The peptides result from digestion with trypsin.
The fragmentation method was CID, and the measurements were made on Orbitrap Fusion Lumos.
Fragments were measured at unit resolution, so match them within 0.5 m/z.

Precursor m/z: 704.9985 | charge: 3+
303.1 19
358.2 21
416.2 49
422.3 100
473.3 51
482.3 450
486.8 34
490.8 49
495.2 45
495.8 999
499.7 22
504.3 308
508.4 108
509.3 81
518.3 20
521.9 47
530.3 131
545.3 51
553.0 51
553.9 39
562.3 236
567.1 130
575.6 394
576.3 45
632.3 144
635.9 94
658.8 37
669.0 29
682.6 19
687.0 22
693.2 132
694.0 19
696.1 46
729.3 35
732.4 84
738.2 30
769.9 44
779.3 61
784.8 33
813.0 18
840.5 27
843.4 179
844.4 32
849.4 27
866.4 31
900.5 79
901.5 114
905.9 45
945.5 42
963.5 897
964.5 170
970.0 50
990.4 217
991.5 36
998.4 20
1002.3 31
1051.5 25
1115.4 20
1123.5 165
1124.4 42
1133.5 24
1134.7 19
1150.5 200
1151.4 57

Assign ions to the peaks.
303.1 = y2 +QR | 416.2 = y3 +L | 545.3 = y4 +E | 632.3 = y5 +S | 779.3 = y6 +F | 866.4 = y7 +S | 963.5 = y8 +P | 482.3 = y8^2 | 1123.5 = y9 +C[Carbamidomethyl] | 562.3 = y9^2 | 635.9 = y10^2 +F | 693.2 = y11^2 +N | 769.9 = y13^2 +PG | 518.3 = b3 +[TMT6plex]-AC[Carbamidomethyl]G | 729.3 = b6 +GPG | 843.4 = b7 +N | 422.3 = b7^2 | 990.4 = b8 +F | 495.8 = b8^2 | 1150.5 = b9 +C[Carbamidomethyl] | 575.6 = b9^2 | 784.8 = b13^2 | 905.9 = b15^2 +EL | 970.0 = b16^2 +Q | 945.5 = y8-H2O | 1133.5 = b9-NH3 | 658.8 = b11-H2O^2 | 732.4 = b12-H2O^2 | 844.4 = b7+i | 964.5 = y8+i | 991.5 = b8+i | 1124.4 = y9+i | 1134.7 = b9-NH3+i | 1151.4 = b9+i

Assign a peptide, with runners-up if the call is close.
[TMT6plex]-AC[Carbamidomethyl]GGPGNFC[Carbamidomethyl]PSFSELQR, confident, 99%